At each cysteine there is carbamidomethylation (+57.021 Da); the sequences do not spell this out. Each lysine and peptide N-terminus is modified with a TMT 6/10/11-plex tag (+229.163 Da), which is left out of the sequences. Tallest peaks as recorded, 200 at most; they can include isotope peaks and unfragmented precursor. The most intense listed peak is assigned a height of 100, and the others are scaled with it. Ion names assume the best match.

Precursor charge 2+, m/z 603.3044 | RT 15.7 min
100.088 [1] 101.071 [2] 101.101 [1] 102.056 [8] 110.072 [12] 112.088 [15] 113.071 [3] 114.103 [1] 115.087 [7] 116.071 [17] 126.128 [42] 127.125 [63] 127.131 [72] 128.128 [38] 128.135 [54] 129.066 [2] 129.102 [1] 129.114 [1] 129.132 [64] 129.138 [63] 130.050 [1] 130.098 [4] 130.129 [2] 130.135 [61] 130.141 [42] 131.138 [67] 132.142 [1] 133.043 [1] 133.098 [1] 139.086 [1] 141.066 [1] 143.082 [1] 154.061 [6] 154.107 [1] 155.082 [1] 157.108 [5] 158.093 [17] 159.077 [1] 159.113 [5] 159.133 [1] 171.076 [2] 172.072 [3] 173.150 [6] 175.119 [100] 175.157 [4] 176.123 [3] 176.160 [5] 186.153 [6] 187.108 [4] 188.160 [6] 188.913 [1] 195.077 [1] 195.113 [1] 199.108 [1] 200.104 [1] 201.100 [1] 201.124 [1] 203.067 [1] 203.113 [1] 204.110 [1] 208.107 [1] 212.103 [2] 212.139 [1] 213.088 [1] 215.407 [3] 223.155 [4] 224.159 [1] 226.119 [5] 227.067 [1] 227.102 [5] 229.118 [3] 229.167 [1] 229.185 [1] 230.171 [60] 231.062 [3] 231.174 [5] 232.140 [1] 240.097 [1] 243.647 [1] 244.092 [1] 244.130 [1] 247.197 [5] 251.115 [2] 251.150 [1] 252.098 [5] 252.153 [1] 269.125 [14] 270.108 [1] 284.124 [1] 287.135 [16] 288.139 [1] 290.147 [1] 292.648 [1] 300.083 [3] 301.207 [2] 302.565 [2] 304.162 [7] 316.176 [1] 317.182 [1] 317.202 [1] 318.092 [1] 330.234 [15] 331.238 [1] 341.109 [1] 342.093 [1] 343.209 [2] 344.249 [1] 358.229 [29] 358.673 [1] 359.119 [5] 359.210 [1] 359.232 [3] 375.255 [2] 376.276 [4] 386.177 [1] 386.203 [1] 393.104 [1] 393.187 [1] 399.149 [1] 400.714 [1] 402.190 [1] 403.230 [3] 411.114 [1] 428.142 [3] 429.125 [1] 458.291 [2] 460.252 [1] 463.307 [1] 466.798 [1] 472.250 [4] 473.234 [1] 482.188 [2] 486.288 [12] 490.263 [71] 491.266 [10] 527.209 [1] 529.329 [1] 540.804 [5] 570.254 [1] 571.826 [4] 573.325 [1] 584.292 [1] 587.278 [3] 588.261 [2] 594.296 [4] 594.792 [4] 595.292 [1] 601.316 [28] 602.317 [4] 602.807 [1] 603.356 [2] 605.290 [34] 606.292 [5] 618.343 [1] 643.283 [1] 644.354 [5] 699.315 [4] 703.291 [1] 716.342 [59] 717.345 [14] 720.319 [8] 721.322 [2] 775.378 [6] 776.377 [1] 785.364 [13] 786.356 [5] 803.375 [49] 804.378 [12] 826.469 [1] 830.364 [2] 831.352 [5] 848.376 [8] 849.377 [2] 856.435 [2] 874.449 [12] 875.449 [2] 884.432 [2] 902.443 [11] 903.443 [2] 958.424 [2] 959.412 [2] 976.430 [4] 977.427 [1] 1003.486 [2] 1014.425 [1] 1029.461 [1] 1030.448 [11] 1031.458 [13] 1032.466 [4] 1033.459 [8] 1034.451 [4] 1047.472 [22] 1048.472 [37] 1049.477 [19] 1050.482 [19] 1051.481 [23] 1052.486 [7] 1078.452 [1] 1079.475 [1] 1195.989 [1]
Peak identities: 101.071 [imm. Q]; 102.056 [imm. E]; 112.088 [imm. R-NH3]; 126.128 [reporter ion]; 127.125 [reporter ion]; 127.131 [reporter ion]; 128.128 [reporter ion]; 128.135 [reporter ion]; 129.114 [imm. R]; 129.132 [reporter ion]; 129.138 [reporter ion]; 130.129 [reporter ion]; 130.135 [reporter ion]; 130.141 [reporter ion]; 131.138 [reporter ion]; 132.142 [reporter ion M+1]; 157.108 [y1-H2O+]; 158.093 [y1-NH3+]; 159.113 [SV-CO internal]; 175.119 [y1+]; 176.123 [y1+ M+1]; 187.108 [SV internal]; 201.124 [VE-CO internal]; 203.067 [DS internal]; 229.118 [VE internal]; 230.171 [tag ion]; 231.062 [DD internal]; 231.174 [tag ion M+1]; 244.092 [QD internal]; 287.135 [y2-NH3+]; 288.139 [y2-NH3+ M+1]; 300.083 [DDS-H2O internal]; 304.162 [y2+]; 318.092 [DDS internal]; 330.234 [a1+]; 331.238 [a1+ M+1]; 358.229 [b1+]; 359.119 [QDD internal]; 386.203 [y3-NH3+]; 403.230 [y3+]; 458.291 [a2+]; 472.250 [y4-H2O+]; 473.234 [y4-NH3+]; 486.288 [b2+]; 490.263 [y4+]; 491.266 [y4+ M+1]; 573.325 [a3+]; 584.292 [b3-NH3+]; 587.278 [y5-H2O+]; 588.261 [y5-NH3+]; 594.296 [precursor-H2O++]; 594.792 [precursor-NH3++]; 595.292 [precursor-NH3++ M+1]; 601.316 [b3+]; 602.317 [b3+ M+1]; 605.290 [y5+]; 606.292 [y5+ M+1]; 699.315 [b4-NH3+]; 703.291 [y6-NH3+]; 716.342 [b4+]; 717.345 [b4+ M+1]; 720.319 [y6+]; 721.322 [y6+ M+1]; 775.378 [a5+]; 776.377 [a5+ M+1]; 785.364 [b5-H2O+]; 803.375 [b5+]; 804.378 [b5+ M+1]; 830.364 [y7-H2O+]; 831.352 [y7-NH3+]; 848.376 [y7+]; 849.377 [y7+ M+1]; 874.449 [a6+]; 875.449 [a6+ M+1]; 884.432 [b6-H2O+]; 902.443 [b6+]; 903.443 [b6+ M+1]
Proposed peptide: QQDDSVER
Assignment confidence: very high, 99%
Runners-up: n/a
Modified residues: only the fixed ones | Elemental formula: C45[13C]4H81N14[15N]O20 | Precursor mass error: +4.6 ppm | Bonds covered: 7 of 7 | Source protein: Tyrosine--tRNA ligase, mitochondrial (Yars2, Q8BYL4) | Organism: Mus musculus | Neutral mass: 1204.594 Da

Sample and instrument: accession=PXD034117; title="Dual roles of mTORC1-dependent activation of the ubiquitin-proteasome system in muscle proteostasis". Species sampled: Mus musculus. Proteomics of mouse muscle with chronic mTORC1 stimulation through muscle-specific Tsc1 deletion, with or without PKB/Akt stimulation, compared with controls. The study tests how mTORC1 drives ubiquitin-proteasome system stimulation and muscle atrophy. Sample details: material: skeletal muscle. Cleavage enzyme: trypsin. Mass spectrometer used: Q Exactive HF.